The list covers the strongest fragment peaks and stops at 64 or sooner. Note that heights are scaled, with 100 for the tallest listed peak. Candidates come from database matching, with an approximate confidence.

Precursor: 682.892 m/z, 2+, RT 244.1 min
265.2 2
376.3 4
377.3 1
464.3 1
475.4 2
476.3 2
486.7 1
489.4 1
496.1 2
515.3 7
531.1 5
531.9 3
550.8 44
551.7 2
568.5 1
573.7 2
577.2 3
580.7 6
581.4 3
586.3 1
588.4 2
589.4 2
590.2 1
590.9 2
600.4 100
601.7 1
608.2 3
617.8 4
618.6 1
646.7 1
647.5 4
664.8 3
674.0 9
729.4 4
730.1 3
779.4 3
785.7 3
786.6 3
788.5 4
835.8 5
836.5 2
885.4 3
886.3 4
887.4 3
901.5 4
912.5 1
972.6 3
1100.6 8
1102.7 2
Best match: [+229.1629]-GMLTGVIAGAVF
Match probability: 0.85
PTMs: a TMT 6/10/11-plex tag on the N-terminus | Elemental formula: C60[13C]4H106N13[15N]O16S | Monoisotopic mass: 1363.7736 Da | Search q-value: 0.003 | Protein match: Triokinase/FMN cyclase (Tkfc, Q4KLZ6) | Position in protein: 70-81 | Species: Rattus norvegicus | Observed mass: 1363.769 Da | Peptide ends: one end was not made by the enzyme | Order not shown by the fragments: G1-V6, G9-A10, V11-F12
Labelled peaks: 464.3: y5 | 577.2: y6 | 788.5: b6 | 901.5: b7 | 972.6: b8 | 1100.6: b10 | 674.0: precursor-H2O^2

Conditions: The sample was taken from Rattus norvegicus. Sample details: strain: Han Wistar (RjHan:WI); time: 12 weeks on diet; diet: CDAA and CSAA animals mixed in one TMT plex. Peptides were produced with trypsin as the protease. Fragmentation: CID; instrument: Orbitrap Fusion Lumos. Fragments were measured at unit resolution, so match them within 0.5 m/z.